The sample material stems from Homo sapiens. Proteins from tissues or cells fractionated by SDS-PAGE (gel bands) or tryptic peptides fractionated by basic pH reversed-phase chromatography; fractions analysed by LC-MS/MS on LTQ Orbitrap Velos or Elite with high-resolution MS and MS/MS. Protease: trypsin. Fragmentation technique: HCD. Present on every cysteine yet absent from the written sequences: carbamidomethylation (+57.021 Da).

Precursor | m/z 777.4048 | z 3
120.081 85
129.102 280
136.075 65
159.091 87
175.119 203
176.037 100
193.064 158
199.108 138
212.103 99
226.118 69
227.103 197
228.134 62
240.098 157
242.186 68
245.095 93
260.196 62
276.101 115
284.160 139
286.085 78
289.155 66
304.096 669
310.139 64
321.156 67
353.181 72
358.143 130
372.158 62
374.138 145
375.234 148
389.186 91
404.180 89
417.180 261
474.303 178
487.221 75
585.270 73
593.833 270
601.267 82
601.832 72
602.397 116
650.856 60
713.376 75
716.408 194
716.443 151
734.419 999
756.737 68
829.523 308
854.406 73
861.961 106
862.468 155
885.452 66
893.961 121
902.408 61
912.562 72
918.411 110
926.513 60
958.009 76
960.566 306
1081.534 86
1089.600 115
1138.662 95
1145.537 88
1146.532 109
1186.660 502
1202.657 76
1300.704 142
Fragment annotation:
  175.119 y_1
  375.234 y_3
  474.303 y_4
  602.397 y_5
  716.443 y_6
  829.523 y_7
  960.566 y_8
  1089.600 y_9
  1186.660 y_10
  593.833 y_10^2
  1300.704 y_11
  650.856 y_11^2
  893.961 y_15^2
  958.009 y_16^2
  861.961 y_15-CH4SO^2
  885.452 y_15-NH3^2
  286.085 b_2-NH3
  358.143 int(PEM)
  374.138 int(PM[Oxidation]E)
  487.221 int(PM[Oxidation]EI)
  585.270 int(PEMLN)
  601.267 int(PM[Oxidation]EIN)
  862.468 y_15-CH4SO^2+i
Possible sequences:
- [Carbamyl]-MQLKPM[Oxidation]EINPEMLNKVLSR, probability 0.99
Theoretical neutral mass: 2329.1956 Da | Error: -1.3 ppm | Intensity explained: 39% | Bonds covered: 12 of 18 | Source protein: Ubiquitin carboxyl-terminal hydrolase isozyme L1 (UCHL1, P09936) | Order taken from the database: M1-L3, P5-I8, L17-S18